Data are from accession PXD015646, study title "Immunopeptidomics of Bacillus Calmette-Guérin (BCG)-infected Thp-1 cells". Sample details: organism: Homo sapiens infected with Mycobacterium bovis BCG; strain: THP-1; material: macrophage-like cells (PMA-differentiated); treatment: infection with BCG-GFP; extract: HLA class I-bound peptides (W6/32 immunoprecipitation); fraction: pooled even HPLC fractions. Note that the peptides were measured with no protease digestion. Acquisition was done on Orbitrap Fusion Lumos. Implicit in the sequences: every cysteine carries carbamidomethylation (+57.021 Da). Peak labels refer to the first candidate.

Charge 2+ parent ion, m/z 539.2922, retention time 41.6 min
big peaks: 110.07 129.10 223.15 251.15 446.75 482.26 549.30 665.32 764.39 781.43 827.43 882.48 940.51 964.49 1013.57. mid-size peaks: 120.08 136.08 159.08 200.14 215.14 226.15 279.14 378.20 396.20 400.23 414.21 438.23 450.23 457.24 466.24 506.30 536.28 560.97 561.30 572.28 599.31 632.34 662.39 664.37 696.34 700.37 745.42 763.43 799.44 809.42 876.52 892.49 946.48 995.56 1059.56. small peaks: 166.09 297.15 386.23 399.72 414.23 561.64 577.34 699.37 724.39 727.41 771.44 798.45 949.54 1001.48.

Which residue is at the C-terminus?
Leucine or isoleucine [L/I].

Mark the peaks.
827.43 -> y7; 251.15 -> b2; 223.15 -> a2; 110.07 -> immonium H; 882.48 -> b8-CH4SO; 940.51 -> y8; 781.43 -> b7-H2O; 946.48 -> b8; 763.43 -> y7-CH4SO; 279.14 -> y2; 700.37 -> b6; 664.37 -> y6; 799.44 -> b7; 396.20 -> b3-H2O; 450.23 -> internal YSAK; 200.14 -> internal AK; 809.42 -> y7-H2O; 572.28 -> b5; 215.14 -> y2-CH4SO; 400.23 -> b7^2; 136.08 -> immonium Y; 506.30 -> y4; 159.08 -> internal SA; 414.21 -> b3; 378.20 -> y3; 577.34 -> y5

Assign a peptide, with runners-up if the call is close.
HLYSAKVM(+15.99)L
Confidence: near certain

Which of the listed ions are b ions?
b2, b3, b5, b6, b7 and b8.

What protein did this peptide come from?
Cell division cycle and apoptosis regulator protein 1 (CCAR1, Q8IX12, Homo sapiens), residues 443 to 451.

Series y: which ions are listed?
y2, y3, y4, y5, y6, y7 and y8.

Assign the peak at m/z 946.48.
m/z 946.48 is due to b8, that is, the first 8 residues (HLYSAKVM), charge 1+.